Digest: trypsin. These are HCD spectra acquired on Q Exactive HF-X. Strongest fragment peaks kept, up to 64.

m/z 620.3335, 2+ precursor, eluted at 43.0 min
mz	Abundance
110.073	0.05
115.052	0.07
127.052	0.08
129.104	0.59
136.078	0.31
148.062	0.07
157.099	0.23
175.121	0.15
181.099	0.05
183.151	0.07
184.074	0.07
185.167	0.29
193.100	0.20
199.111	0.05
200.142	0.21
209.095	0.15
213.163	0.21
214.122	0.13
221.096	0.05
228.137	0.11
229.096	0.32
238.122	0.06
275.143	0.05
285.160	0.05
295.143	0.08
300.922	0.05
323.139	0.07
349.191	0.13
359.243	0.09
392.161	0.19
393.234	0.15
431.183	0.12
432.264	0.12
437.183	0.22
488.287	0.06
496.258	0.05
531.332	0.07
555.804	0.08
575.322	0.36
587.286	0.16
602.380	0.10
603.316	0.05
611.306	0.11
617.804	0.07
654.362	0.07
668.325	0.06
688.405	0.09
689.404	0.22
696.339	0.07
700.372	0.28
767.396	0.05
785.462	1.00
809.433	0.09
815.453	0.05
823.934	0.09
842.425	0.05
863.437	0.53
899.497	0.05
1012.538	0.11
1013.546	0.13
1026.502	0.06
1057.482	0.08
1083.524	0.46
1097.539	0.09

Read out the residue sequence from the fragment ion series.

At charge 2+, a precursor m/z of 620.3335 gives a neutral mass of 1238.652 Da.

y-ion ladder, read starting at the C-terminus, from H2O plus a proton (19.018):
y1 175.121: +156.103 = R
y3 359.243: +184.122 = tentatively A + L/I, order unknown
y4 488.287: +129.044 = E
y5 575.322: +87.035 = S
y6 688.405: +113.083 = L/I
y7 785.462: +97.057 = P
y8 899.497: +114.035 = N
y ion 1013.546: +114.049 = tentatively N, or G + G
Spacing between the final y ion and MH+: 226.11 = tentatively E + P, order unknown

These steps get as far as [gap 226.11][gap 114.049]NPLSE[gap 184.122]R, leaving the gaps open. Each L may be isoleucine.

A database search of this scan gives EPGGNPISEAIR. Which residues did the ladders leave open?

Gap 226.11 -> EP (226.095)
Gap 114.049 -> GG (114.043)
Gap 184.122 -> AI (184.121)
Whole peptide: calculated 1238.626 Da, measured 1238.652.

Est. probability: 0.90
Identified fragments: 175.121 [y1], 359.243 [y3], 488.287 [y4], 575.322 [y5], 688.405 [y6], 785.462 [y7], 393.234 [y7 2+], 899.497 [y8], 1013.546 [y10], 555.804 [y11 2+], 209.095 [b2-H2O], 323.139 [b4-H2O], 437.183 [b5-H2O], 199.111 [a2], 229.096 [internal GGN]
Probable co-eluting peptide: GVGYYLRPDAE (2+, m/z 620.31): 148.062 [y1], 157.099 [b2], 214.122 [b3], 431.183 [y4], 587.286 [y5], 700.372 [y6], 809.433 [b7], 863.437 [y7], 1026.502 [y8], 1083.524 [y9]